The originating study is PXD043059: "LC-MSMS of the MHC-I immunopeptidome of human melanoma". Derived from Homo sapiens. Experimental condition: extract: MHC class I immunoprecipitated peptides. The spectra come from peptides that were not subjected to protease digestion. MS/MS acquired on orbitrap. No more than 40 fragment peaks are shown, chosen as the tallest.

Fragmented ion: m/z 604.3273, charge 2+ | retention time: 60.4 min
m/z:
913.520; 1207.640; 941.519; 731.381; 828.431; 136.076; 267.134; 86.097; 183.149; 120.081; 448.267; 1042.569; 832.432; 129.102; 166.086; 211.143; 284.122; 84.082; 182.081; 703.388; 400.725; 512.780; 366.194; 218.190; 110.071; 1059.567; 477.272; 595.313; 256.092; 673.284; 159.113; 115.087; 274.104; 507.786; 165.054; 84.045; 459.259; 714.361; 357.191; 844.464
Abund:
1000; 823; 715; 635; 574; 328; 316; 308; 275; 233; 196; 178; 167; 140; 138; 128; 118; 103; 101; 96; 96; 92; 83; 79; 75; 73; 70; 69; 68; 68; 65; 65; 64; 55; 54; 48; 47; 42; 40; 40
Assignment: RYKPGEPITF (0.99)
Chemical formula: C57H86N14O15 | Calculated monoisotopic mass: 1206.6397 Da | Precursor mass error: +0.3 ppm | Intensity explained: 85% | Bonds covered: 5 of 9 | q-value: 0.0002 | Protein: DENN domain-containing protein 1B (DENND1B, Q6P3S1) | Taxon: Homo sapiens
Matched peaks:
imm E-H2O	84.045
imm K-NH3	84.082
imm L/I	86.097
imm F	120.081
imm Y	136.076
y1	166.086
internal-PI-CO	183.149
internal-PI	211.143
y2	267.134
internal-PGE	284.122
b6-H2O^2	357.191
b6^2	366.194
b3	448.267
y4-H2O	459.259
y4	477.272
b9-H2O^2	512.780
prec-H2O^2	595.313
a6	703.388
b6-NH3	714.361
b6	731.381
b7	828.431
a8	913.520
b8	941.519
b9	1042.569
prec	1207.640